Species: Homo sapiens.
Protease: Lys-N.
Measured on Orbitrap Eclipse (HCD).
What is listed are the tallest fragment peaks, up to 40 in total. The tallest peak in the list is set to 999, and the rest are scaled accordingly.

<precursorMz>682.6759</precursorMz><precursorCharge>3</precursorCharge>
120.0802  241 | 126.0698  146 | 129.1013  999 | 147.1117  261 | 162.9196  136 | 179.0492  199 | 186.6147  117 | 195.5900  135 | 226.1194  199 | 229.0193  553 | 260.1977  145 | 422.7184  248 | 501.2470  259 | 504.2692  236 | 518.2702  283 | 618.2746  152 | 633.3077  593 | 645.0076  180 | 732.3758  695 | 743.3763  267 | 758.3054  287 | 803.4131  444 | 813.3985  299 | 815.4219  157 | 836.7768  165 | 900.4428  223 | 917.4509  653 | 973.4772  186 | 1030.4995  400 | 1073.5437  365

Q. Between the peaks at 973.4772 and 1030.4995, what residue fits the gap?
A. Taking the difference yields 57.0223, in agreement with glycine (G), residue mass 57.0215.

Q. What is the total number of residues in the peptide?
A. 18 residues long.

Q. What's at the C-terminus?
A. The residue is lysine (K).

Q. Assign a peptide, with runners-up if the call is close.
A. KFQNPQTEGVNAVEDEIK, 0.99

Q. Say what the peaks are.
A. y1 (147.1117); y2 (260.1977); y4 (504.2692); y5 (633.3077); y6 (732.3758); y7 (803.4131); y8 (917.4509); y10 (1073.5437); b4 (518.2702); b6 (743.3763); b7^2 (422.7184); b8 (973.4772); b9 (1030.4995); y1-H2O (129.1013); y8-NH3 (900.4428); y15-NH3^2 (813.3985); b4-NH3 (501.2470); internal PQ (226.1194); immonium F (120.0802)

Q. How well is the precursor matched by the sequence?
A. Error in ppm: -0.3 (calculated m/z 682.6761).

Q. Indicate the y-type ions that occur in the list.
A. y1, y2, y4, y5, y6, y7, y8 and y10.

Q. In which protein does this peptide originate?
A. AP2-associated protein kinase 1 (AAK1, Q2M2I8), residues 201 to 218.

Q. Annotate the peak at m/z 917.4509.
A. m/z 917.4509 is due to y8, that is, the last 8 residues (NAVEDEIK), charge 1+.